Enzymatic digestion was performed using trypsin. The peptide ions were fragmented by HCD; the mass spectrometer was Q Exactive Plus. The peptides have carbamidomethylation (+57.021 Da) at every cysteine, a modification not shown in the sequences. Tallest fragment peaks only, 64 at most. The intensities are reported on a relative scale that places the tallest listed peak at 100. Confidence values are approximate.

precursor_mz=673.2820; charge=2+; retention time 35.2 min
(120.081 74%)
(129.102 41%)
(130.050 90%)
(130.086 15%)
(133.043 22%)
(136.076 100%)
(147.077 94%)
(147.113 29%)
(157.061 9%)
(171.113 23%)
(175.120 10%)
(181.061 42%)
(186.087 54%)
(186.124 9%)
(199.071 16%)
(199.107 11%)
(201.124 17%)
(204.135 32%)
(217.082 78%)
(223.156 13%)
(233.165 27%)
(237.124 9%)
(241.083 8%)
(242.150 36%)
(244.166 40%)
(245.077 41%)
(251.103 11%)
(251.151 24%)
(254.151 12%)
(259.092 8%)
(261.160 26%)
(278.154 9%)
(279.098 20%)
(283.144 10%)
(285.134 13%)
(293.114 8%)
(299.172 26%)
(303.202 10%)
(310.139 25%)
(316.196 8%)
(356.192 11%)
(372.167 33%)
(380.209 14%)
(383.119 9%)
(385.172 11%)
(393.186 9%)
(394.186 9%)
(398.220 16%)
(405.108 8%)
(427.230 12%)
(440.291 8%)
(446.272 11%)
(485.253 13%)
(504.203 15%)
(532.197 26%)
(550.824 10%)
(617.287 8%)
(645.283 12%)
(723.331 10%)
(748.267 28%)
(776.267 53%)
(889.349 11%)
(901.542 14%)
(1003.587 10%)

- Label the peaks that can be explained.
  imm. Y	136.08
y1	147.08
y1-NH3	130.05
a2	217.08
imm. F	120.08
b6	776.27
b2	245.08
int(SFH)	372.17
a6	748.27
int(CSFH)	532.20
y2	310.14
imm. C(cam)	133.04
int(FHI)	398.22
int(SFHI)	485.25
b7	889.35
b3	405.11
y2-NH3	293.11

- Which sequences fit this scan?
  DECSFHIFYQ (confidence 0.99)